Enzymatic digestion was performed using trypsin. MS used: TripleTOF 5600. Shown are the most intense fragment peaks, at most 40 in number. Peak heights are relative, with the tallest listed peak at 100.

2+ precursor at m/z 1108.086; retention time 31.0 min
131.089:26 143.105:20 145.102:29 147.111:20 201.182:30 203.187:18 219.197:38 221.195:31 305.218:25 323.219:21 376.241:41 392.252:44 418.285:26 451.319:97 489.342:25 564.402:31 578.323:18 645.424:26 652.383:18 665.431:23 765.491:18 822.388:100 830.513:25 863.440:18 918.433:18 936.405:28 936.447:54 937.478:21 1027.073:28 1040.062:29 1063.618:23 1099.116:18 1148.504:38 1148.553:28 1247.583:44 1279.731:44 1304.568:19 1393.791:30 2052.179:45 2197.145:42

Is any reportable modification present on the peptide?
Yes. Mods: an iTRAQ 8-plex tag on the N-terminus and an iTRAQ 8-plex tag on K14.

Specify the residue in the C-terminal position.
K, lysine.

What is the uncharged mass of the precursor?
That works out to 2214.157 Da: (m/z − 1.00728) × 2.

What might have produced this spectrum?
[iTRAQ8plex]-SWEDNPDVGFVTIK[iTRAQ8plex]
Certainty: high

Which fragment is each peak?
ion	m/z
b1	392.252
y1	451.319
y2	564.402
b2	578.323
y3	665.431
b4	822.388
b5-18	918.433
b5	936.447
precursor-18^2	1099.116
b7	1148.504
b8	1247.583
y9	1279.731
b9	1304.568
y10	1393.791

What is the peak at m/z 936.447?
It is b5 at m/z 936.447: the first 5 residues (SWEDN), charge 1+.

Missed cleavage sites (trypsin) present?
Missed cleavages: none.

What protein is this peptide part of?
3-hydroxyisobutyryl-CoA hydrolase (Ahy_A02g009487, A0A445EH80), residues 71 to 84.